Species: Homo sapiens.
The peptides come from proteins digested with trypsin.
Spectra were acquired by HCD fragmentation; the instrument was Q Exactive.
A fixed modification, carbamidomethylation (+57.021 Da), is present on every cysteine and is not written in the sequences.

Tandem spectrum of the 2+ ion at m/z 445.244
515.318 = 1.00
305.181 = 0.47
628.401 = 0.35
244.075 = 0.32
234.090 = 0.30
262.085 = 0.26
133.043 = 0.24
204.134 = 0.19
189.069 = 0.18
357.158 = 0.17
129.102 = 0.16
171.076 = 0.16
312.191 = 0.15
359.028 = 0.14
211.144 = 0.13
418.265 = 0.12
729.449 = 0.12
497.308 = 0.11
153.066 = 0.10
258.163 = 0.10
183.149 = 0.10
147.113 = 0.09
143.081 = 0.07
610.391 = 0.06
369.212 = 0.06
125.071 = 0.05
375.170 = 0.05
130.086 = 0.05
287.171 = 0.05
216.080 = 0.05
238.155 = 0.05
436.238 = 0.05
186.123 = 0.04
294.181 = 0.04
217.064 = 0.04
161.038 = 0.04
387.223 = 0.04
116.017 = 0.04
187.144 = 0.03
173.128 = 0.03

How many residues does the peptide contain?
8 amino acid residues.

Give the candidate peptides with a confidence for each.
CTLPLTGK (99%)

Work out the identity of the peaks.
129.102 (y1-H2O), 130.086 (y1-NH3), 133.043 (a1), 147.113 (y1), 183.149 (int. LP-CO), 186.123 (y2-H2O), 204.134 (y2), 211.144 (int. LP), 234.090 (a2), 244.075 (b2-H2O), 258.163 (y5++), 262.085 (b2), 287.171 (y3-H2O), 294.181 (int. TLP-H2O), 305.181 (y3), 312.191 (int. TLP), 357.158 (b3-H2O), 369.212 (int. PLTG), 375.170 (b3), 418.265 (y4), 436.238 (precursor-H2O++), 497.308 (y5-H2O), 515.318 (y5), 610.391 (y6-H2O), 628.401 (y6), 729.449 (y7)

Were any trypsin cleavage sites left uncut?
None.